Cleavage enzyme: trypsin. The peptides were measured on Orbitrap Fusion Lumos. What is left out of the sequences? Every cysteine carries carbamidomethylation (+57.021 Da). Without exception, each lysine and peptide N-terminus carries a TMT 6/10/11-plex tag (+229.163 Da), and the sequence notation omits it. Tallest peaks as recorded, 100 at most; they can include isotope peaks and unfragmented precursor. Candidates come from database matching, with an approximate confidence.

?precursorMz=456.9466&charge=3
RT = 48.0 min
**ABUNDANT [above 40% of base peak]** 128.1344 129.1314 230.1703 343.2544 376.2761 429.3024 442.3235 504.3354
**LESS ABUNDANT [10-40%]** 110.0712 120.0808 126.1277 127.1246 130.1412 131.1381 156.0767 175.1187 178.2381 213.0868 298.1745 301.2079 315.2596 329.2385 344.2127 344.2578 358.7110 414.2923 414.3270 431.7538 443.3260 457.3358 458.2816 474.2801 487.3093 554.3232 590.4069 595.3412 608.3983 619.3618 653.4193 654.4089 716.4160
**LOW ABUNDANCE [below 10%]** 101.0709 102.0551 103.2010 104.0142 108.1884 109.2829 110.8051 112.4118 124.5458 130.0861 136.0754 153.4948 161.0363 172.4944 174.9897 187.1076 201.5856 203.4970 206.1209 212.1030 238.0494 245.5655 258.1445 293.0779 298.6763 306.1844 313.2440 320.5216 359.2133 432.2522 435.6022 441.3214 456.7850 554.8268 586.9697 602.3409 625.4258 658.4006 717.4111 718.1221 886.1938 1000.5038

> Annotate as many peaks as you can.
ion	m/z
y1 +K	376.2761
y2 +Q	504.3354
y3 +D	619.3618
y4 +P	716.4160
y4²⁺	358.7110
b1 +L	343.2544
b2 +V	442.3235
b4 +PN	653.4193
y2-NH3	487.3093
y3-NH3	602.3409
a1	315.2596
a2	414.3270
a4	625.4258
imm(Q)	101.0709
whole tag	230.1703
reporter ion	126.1277
reporter ion	127.1246
reporter ion	128.1344
reporter ion	129.1314
reporter ion	130.1412
reporter ion	131.1381
b1 isotope	344.2578
y4²⁺ isotope	359.2133
b2 isotope	443.3260

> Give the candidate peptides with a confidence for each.
LVPNPDQK (prob. 0.99)

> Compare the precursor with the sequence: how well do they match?
Error +0.1 ppm vs. calculated m/z 456.9466.

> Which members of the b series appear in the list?
b1, b2 and b4.

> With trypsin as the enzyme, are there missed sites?
The peptide contains none.

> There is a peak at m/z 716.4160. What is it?
m/z 716.4160 = y4; the last 4 residues (PDQK), charge 1+.